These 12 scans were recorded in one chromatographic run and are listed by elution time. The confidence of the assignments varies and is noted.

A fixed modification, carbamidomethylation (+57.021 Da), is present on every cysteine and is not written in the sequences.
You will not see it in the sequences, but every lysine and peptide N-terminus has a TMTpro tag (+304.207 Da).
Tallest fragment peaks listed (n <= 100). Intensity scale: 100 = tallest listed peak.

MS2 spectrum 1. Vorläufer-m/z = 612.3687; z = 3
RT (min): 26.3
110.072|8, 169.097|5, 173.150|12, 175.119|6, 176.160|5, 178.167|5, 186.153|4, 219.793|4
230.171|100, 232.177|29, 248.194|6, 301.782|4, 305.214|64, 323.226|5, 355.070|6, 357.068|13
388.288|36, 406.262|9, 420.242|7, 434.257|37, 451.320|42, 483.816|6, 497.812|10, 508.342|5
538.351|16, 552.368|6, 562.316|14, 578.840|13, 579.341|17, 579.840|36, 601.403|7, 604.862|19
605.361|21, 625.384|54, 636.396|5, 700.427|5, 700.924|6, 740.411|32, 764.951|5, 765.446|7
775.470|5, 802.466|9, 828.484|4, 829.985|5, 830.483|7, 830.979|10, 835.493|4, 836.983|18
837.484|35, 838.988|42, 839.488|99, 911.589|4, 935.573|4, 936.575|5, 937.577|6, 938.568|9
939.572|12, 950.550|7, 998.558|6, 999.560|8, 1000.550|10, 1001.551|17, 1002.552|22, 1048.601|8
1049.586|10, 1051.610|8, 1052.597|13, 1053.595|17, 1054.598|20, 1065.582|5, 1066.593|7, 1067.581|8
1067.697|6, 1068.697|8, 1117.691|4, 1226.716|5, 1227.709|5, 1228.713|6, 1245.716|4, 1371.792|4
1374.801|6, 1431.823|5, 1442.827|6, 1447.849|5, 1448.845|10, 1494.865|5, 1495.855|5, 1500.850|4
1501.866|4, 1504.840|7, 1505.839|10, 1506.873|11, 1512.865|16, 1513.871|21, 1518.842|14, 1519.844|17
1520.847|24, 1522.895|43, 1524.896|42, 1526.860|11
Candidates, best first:
1. EQKVDSSK as its M+2 isotope [0.99]
Elemental formula: C61[13C]21H140N14[15N]6O25
Labelled peaks:
mz,ion
305.214,tag ion
406.262,a1
420.242,y5(2+)
434.257,b1
451.320,y1
497.812,b3(2+)
538.351,y2
562.316,b2
604.862,b5(2+)
605.361,b5(2+) 13C
625.384,y3
636.396,y6(2+)
700.427,y7(2+)
700.924,y7(2+) 13C
740.411,y4
839.488,y5

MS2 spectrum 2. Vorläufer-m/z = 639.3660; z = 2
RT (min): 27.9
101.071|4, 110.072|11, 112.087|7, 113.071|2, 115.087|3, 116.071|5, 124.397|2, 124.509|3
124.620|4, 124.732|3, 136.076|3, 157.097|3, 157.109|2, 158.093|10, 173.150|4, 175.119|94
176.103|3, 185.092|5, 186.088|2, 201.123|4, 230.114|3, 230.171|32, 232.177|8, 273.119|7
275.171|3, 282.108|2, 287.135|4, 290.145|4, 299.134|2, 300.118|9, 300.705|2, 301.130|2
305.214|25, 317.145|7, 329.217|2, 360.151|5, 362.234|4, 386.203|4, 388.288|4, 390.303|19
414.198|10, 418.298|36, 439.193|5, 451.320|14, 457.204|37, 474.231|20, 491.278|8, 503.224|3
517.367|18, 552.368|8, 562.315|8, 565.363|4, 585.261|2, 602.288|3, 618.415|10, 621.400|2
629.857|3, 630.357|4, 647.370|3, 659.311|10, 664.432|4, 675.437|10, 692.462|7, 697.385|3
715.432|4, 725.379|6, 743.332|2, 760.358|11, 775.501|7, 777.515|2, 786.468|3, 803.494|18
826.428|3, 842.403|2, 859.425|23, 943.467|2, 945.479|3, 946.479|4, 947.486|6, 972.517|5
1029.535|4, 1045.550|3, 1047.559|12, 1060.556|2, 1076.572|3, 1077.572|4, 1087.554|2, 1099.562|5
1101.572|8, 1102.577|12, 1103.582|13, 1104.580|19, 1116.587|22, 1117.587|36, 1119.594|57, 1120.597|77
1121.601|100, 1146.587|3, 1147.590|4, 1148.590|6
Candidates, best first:
1. IVTGQPSDR as its M+1 isotope [0.99]
Elemental formula: C48[13C]7H94N14[15N]2O18
Labelled peaks:
mz,ion
101.071,imm. Q
112.087,imm. R-NH3
157.109,y1-H2O
158.093,y1-NH3
175.119,y1
273.119,y2-NH3
282.108,int(PSD-H2O)
287.135,int(TGQ)
290.145,y2
300.118,int(PSD)
305.214,tag ion
360.151,y3-NH3
386.203,int(VTGQ)
390.303,a1
418.298,b1
457.204,y4-NH3
474.231,y4
517.367,b2
585.261,y5-NH3
602.288,y5
618.415,b3
629.857,precursor-H2O(2+)
630.357,precursor-H2O(2+) 13C
659.311,y6
675.437,b4
743.332,y7-NH3
760.358,y7
775.501,a5
786.468,b5-NH3
803.494,b5
842.403,y8-NH3
859.425,y8

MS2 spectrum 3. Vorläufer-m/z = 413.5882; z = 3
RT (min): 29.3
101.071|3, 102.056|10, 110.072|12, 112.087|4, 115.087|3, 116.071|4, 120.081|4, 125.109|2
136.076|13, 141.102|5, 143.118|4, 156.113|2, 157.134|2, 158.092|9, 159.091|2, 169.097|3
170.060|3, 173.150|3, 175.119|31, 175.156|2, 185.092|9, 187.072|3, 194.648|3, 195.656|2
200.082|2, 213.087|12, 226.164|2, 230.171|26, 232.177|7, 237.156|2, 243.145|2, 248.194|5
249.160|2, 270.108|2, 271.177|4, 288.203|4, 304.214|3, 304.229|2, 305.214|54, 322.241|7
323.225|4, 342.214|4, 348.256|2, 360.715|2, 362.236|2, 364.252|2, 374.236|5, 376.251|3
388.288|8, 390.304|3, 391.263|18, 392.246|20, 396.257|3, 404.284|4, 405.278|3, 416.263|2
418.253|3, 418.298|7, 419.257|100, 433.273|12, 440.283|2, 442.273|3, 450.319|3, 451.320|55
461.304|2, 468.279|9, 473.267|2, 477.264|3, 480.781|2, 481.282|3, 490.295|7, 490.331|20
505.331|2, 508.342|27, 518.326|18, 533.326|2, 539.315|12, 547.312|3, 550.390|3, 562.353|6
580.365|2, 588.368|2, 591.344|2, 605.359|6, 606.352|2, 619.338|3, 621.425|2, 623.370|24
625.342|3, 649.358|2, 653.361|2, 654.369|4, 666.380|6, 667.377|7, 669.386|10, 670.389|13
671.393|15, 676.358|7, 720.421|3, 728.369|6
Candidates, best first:
1. GVGPDGK as its M+1 isotope [0.99]
Elemental formula: C42[13C]14H94N10[15N]4O16
Labelled peaks:
mz,ion
226.164,y1(2+)
270.108,int(GPD)
305.214,tag ion
360.715,y4(2+)
362.236,b1
451.320,y1
461.304,b2
490.331,a3
508.342,y2
518.326,b3
605.359,y3-H2O
623.370,y3
720.421,y4

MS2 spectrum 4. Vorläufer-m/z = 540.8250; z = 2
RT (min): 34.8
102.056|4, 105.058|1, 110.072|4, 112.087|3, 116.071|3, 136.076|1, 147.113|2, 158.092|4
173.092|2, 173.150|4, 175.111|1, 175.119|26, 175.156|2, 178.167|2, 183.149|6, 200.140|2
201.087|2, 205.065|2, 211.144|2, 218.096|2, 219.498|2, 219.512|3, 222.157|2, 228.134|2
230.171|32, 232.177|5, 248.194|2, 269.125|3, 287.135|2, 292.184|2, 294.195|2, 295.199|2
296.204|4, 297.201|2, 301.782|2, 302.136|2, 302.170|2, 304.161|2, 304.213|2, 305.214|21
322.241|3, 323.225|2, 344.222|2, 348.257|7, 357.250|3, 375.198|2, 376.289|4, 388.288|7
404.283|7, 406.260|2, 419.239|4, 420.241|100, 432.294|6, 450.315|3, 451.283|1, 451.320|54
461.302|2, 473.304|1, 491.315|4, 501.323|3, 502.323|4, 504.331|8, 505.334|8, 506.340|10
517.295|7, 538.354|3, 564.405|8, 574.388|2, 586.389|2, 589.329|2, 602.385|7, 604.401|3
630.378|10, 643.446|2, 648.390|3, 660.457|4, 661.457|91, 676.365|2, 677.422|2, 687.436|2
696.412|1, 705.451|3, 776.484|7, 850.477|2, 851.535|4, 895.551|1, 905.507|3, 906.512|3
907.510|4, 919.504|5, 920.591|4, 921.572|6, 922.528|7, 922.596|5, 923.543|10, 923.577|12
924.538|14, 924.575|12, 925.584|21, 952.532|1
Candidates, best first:
1. VSLTAER as its M+1 isotope [0.75]
Labelled peaks:
mz,ion
102.056,imm. E
112.087,imm. R-NH3
158.092,y1-NH3
175.119,y1
287.135,y2-NH3
304.161,y2
305.214,tag ion
375.198,y3
376.289,a1
404.283,b1
473.304,b2-H2O
491.315,b2
586.389,b3-H2O
589.329,y5
604.401,b3
676.365,y6
687.436,b4-H2O
705.451,b4
776.484,b5

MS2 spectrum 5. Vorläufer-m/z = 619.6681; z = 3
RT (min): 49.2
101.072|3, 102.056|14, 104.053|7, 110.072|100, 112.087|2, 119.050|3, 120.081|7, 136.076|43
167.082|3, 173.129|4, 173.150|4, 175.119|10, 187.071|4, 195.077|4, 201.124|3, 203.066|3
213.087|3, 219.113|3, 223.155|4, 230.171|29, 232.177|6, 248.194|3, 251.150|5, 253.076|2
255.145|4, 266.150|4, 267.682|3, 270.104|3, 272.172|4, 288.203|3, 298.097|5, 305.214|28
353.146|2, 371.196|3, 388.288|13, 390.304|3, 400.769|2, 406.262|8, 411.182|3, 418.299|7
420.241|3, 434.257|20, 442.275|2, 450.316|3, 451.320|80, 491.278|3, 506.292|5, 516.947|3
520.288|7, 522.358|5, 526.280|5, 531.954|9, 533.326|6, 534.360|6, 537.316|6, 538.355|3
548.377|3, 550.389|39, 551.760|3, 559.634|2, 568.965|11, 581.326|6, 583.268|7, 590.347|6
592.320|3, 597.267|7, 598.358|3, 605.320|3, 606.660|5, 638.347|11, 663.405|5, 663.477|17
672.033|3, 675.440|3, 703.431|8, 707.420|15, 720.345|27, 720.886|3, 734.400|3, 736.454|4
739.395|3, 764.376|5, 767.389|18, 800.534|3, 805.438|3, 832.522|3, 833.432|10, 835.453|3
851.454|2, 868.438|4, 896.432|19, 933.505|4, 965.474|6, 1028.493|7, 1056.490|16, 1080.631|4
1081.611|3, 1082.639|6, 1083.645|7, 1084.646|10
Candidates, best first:
1. EFGEECHLVK as its M+1 isotope [0.99]
Elemental formula: C70[13C]14H132N16[15N]4O24S
Labelled peaks:
mz,ion
102.056,imm. E
110.072,imm. H
120.081,imm. F
305.214,tag ion
400.769,y4(2+)
406.262,a1
411.182,int(CHL)
434.257,b1
451.320,y1
550.389,y2
581.326,b2
597.267,b7(2+)
638.347,b3
663.477,y3
739.395,a4
767.389,b4
800.534,y4
868.438,a5
896.432,b5

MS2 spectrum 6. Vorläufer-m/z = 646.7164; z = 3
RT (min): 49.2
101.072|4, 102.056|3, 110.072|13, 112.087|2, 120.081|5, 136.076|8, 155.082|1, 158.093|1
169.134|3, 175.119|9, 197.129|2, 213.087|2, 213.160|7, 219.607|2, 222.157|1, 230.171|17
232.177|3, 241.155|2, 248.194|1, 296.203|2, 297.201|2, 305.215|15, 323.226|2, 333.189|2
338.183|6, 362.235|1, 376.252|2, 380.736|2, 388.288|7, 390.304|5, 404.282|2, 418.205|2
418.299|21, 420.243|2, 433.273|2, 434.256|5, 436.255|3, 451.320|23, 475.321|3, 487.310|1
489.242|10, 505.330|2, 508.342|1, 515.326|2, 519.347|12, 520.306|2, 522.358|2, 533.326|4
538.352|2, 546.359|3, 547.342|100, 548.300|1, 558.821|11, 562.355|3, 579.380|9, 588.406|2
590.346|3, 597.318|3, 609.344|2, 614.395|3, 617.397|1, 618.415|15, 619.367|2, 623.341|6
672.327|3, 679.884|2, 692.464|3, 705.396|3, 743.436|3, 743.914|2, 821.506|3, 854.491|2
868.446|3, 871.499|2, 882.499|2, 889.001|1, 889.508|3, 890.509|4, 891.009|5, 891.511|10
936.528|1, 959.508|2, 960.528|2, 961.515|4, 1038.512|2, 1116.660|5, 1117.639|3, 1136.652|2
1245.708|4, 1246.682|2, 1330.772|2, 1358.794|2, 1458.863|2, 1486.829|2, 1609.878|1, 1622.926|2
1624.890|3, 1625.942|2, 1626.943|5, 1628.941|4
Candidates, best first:
1. ARVEQLDELQK as its M+1 isotope [0.99]
Elemental formula: C72[13C]14H147N19[15N]4O26
Labelled peaks:
mz,ion
101.072,imm. Q
102.056,imm. E
112.087,imm. R-NH3
305.215,tag ion
376.252,b1
380.736,b4(2+)
436.255,b5-NH3(2+)
451.320,y1
515.326,b2-NH3
558.821,b7(2+)
562.355,y2-NH3
579.380,y2
614.395,b3-NH3
623.341,b8(2+)
679.884,b9(2+)
692.464,y3
743.436,b4-NH3
743.914,b10(2+)
821.506,y4
871.499,b5-NH3
936.528,y5
1486.829,b10

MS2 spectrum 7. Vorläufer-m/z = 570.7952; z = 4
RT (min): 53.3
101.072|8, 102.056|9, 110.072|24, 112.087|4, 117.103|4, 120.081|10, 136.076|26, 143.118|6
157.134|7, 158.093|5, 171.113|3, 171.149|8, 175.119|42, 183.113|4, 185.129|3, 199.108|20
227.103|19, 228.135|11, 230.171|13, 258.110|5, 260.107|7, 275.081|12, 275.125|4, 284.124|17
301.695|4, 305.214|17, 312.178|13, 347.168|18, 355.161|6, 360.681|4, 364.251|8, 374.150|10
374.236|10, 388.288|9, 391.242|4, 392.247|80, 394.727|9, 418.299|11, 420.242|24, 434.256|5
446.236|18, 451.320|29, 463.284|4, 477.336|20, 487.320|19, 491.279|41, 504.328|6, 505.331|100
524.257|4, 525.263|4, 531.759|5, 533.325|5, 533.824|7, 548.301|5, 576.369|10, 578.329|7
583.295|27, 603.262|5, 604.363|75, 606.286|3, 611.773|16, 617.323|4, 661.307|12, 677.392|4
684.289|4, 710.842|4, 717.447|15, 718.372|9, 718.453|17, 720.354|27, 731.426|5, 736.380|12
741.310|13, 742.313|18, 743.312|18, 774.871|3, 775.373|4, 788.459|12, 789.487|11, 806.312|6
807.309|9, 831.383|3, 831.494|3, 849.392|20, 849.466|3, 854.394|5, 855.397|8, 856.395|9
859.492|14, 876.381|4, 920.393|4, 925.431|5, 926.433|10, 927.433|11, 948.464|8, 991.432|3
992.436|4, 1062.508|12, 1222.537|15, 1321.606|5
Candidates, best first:
1. SIPEGAVVCNVEHHVGDR as its M+1 isotope [0.99]
Elemental formula: C90[13C]7H156N28[15N]2O31S
Labelled peaks:
mz,ion
102.056,imm. E
110.072,imm. H
112.087,imm. R-NH3
143.118,int(AV-CO)
158.093,y1-NH3
171.113,int(AV)
175.119,y1
199.108,int(PE-CO)
227.103,int(PE)
228.135,int(GAV)
258.110,int(EGA)
260.107,int(VC)
275.081,int(CN)
275.125,int(HH)
284.124,int(PEG)
305.214,tag ion
347.168,y3
355.161,int(PEGA)
360.681,y6(2+)
364.251,a1
374.150,int(VCN)
392.247,b1
446.236,y4
477.336,a2
487.320,b2-H2O
505.331,b2
531.759,y9(2+)
583.295,y5
603.262,y10-NH3(2+)
611.773,y10(2+)
661.307,y11(2+)
710.842,y12(2+)
720.354,y6
731.426,b4
774.871,y14(2+)
775.373,y14(2+) 13C
831.383,y7-H2O
831.494,a6
849.392,y7
859.492,b6
948.464,y8
1062.508,y9
1222.537,y10
1321.606,y11

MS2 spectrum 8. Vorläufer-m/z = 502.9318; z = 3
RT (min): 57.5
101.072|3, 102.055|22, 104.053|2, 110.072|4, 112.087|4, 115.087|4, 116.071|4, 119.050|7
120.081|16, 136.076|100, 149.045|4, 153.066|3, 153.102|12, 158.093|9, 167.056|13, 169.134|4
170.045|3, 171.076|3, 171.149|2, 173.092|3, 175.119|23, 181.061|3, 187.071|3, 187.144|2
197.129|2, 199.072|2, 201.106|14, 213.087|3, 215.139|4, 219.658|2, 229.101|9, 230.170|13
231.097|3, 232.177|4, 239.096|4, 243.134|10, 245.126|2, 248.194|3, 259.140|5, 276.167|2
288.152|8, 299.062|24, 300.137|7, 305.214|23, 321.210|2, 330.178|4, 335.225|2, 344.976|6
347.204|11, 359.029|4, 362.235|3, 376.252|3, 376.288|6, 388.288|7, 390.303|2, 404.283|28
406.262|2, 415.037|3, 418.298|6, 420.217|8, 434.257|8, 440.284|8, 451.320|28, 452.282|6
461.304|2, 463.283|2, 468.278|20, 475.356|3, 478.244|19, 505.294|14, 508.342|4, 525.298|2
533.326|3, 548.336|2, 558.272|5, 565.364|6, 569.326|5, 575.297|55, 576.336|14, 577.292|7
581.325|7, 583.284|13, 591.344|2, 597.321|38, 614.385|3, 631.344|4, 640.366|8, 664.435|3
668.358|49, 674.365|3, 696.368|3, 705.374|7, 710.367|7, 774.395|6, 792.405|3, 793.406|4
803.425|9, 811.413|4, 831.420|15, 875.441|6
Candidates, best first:
1. YEAYVPMATR as its M+2 isotope [0.99]
Elemental formula: C62[13C]7H106N14[15N]2O19S
Labelled peaks:
mz,ion
102.055,imm. E
104.053,imm. M
112.087,imm. R-NH3
136.076,imm. Y
158.093,y1-NH3
169.134,int(VP-CO)
173.092,int(AT)
175.119,y1
197.129,int(VP)
201.106,int(PM-CO)
229.101,int(PM)
259.140,y2-NH3
276.167,y2
288.152,y5(2+)
300.137,int(PMA)
305.214,tag ion
330.178,y3-NH3
347.204,y3
440.284,a1
468.278,b1
478.244,y4
558.272,y5-NH3
569.326,a2
575.297,y5
597.321,b2
640.366,a3
668.358,b3
674.365,y6
803.425,a4
831.420,b4

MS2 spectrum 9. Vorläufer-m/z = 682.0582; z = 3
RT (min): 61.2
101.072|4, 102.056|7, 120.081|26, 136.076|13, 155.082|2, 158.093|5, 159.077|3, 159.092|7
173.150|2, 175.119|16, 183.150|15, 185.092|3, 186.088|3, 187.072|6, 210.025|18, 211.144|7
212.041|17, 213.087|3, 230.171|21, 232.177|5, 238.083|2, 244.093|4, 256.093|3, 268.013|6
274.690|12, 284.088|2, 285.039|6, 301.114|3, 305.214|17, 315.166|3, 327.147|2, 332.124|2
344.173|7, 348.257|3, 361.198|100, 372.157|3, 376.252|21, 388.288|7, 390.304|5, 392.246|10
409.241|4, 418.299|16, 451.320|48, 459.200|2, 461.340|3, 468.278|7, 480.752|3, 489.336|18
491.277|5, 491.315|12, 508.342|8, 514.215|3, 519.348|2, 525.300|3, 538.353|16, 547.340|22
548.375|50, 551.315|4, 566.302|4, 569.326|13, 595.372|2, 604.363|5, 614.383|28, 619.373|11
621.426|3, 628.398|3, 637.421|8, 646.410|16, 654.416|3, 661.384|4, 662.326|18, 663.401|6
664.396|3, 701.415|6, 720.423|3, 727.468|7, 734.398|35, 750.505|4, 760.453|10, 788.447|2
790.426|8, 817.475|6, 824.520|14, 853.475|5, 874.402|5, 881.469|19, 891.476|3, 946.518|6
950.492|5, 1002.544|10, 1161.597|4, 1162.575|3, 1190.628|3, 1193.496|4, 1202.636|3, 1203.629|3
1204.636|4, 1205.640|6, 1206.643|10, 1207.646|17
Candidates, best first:
1. IEVNGENASPLYK as its M+2 isotope [0.99]
Elemental formula: C79[13C]14H150N18[15N]4O28
Labelled peaks:
mz,ion
102.056,imm. E
136.076,imm. Y
301.114,int(NGE)
305.214,tag ion
390.304,a1
418.299,b1
451.320,y1
519.348,a2
547.340,b2
614.383,y2
628.398,b3-H2O
646.410,b3
727.468,y3
760.453,b4
817.475,b5
824.520,y4
946.518,b6

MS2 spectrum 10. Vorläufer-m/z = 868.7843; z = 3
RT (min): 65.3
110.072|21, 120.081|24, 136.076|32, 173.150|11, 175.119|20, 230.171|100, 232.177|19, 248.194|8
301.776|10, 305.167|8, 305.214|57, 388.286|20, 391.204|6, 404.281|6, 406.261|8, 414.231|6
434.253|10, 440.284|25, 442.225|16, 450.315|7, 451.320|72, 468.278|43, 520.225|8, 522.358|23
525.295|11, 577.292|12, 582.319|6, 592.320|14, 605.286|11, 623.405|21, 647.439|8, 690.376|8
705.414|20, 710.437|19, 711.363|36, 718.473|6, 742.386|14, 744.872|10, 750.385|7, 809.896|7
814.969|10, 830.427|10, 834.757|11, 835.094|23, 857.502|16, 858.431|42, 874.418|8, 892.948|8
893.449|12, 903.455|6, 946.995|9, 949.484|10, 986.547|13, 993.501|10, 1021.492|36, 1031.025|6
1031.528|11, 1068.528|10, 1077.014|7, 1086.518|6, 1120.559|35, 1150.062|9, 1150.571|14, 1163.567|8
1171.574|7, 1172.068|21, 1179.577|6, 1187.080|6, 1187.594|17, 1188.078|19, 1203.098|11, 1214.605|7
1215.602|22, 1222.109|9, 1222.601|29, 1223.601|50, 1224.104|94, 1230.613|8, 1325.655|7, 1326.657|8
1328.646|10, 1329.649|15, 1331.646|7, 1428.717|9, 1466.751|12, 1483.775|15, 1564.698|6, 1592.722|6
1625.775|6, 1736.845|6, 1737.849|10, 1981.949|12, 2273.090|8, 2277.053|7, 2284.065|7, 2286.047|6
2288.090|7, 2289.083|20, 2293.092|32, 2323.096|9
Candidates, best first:
1. YGGEFYVPRDEEFSTAK as its M+1 isotope [0.99]
Elemental formula: C107[13C]14H177N23[15N]4O36
Labelled peaks:
mz,ion
120.081,imm. F
136.076,imm. Y
305.214,tag ion
440.284,a1
451.320,y1
468.278,b1
522.358,y2
525.295,b2
582.319,b3
623.405,y3
710.437,y4
711.363,b4
742.386,y10(2+)
744.872,b10(2+)
857.502,y5
858.431,b5
946.995,y13(2+)
986.547,y6
993.501,a6
1021.492,b6
1031.025,y15-H2O(2+)
1031.528,y15-H2O(2+) 13C
1068.528,y16(2+)
1077.014,b16(2+)
1120.559,b7
1230.613,y8
1466.751,y10-NH3
1483.775,y10

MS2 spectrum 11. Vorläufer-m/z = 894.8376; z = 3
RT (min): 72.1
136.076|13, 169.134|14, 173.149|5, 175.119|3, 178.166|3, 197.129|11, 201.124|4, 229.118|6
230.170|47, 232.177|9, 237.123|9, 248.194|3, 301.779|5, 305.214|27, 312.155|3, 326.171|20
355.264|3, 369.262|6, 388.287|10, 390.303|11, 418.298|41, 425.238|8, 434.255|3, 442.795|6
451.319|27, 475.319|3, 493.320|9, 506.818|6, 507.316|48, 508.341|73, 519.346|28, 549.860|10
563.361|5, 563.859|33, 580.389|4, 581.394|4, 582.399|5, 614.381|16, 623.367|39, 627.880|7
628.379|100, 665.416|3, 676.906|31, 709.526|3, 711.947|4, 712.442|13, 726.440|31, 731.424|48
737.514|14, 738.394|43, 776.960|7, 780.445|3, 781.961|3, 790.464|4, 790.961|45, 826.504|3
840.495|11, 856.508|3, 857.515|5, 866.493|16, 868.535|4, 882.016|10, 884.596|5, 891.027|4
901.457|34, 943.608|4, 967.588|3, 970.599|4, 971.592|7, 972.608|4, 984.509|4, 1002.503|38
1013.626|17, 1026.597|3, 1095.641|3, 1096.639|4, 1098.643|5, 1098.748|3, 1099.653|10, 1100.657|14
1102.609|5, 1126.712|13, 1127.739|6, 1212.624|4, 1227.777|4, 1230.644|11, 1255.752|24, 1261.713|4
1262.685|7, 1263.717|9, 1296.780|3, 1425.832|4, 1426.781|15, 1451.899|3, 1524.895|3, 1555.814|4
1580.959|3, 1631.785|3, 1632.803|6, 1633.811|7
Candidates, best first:
1. KFEIEPVEVTYDDGK as its M+1 isotope [0.99]
Elemental formula: C104[13C]21H196N20[15N]6O37
Labelled peaks:
mz,ion
136.076,imm. Y
169.134,int(PV-CO)
197.129,int(PV)
201.124,int(VT)
229.118,int(VE)
305.214,tag ion
326.171,int(EPV)
369.262,b1(2+)
425.238,int(PVEV)
442.795,b2(2+)
451.319,y1
507.316,b3(2+)
508.341,y2
563.859,b4(2+)
623.367,y3
628.379,b5(2+)
676.906,b6(2+)
709.526,a1
726.440,b7(2+)
737.514,b1
738.394,y4
781.961,b8-H2O(2+)
790.961,b8(2+)
840.495,b9(2+)
882.016,b10-H2O(2+)
891.027,b10(2+)
901.457,y5
1002.503,y6
1013.626,b3
1126.712,b4
1255.752,b5

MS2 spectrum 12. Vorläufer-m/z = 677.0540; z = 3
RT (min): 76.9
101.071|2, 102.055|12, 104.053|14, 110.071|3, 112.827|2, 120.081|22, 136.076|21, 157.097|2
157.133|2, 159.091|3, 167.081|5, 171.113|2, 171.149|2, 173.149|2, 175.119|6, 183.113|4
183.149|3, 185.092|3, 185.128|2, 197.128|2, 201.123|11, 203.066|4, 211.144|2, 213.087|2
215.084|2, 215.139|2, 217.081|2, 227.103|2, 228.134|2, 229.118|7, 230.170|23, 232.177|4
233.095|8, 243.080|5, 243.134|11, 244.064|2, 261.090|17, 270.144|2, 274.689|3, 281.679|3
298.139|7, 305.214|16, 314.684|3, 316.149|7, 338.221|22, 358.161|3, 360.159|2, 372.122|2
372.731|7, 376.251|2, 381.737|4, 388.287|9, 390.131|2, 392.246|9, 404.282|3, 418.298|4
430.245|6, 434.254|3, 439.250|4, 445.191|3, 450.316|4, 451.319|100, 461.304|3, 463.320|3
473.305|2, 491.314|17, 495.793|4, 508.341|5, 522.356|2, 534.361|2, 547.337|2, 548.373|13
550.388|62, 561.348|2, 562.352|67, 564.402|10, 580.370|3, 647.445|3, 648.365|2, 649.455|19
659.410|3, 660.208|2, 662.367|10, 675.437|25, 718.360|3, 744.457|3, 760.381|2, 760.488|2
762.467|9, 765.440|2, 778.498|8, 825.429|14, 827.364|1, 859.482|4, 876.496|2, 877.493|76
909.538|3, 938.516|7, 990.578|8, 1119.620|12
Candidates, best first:
1. SVALSDLEMEVVK as its M+1 isotope [0.99]
Elemental formula: C77[13C]14H156N16[15N]4O28S
Labelled peaks:
mz,ion
102.055,imm. E
104.053,imm. M
157.133,int(AL-CO)
171.113,int(VA)
183.113,int(LS-H2O)
185.128,int(AL)
201.123,int(LS)
203.066,int(SD)
215.139,int(LE-CO)
229.118,int(DL)
233.095,int(EM-CO)
243.080,int(EM-H2O)
243.134,int(LE)
261.090,int(EM)
298.139,int(LSD-H2O)
305.214,tag ion
316.149,int(LSD)
358.161,int(DLE)
360.159,int(MEV)
372.122,int(EME-H2O)
390.131,int(EME)
392.246,b1
445.191,int(SDLE)
451.319,y1
463.320,a2
473.305,b2-H2O
491.314,b2
534.361,a3
550.388,y2
562.352,b3
647.445,a4
649.455,y3
675.437,b4
744.457,b5-H2O
760.488,y4-H2O
762.467,b5
778.498,y4
859.482,b6-H2O
877.493,b6
909.538,y5
990.578,b7
1119.620,b8

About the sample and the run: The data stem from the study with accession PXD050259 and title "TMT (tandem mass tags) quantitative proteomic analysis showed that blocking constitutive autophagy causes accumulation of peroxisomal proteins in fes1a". The sample was taken from Arabidopsis thaliana. The sample: material: seedlings; medium: MS solid medium. Digestion of the proteins employed trypsin. Which instrument and fragmentation? Q Exactive HF and HCD.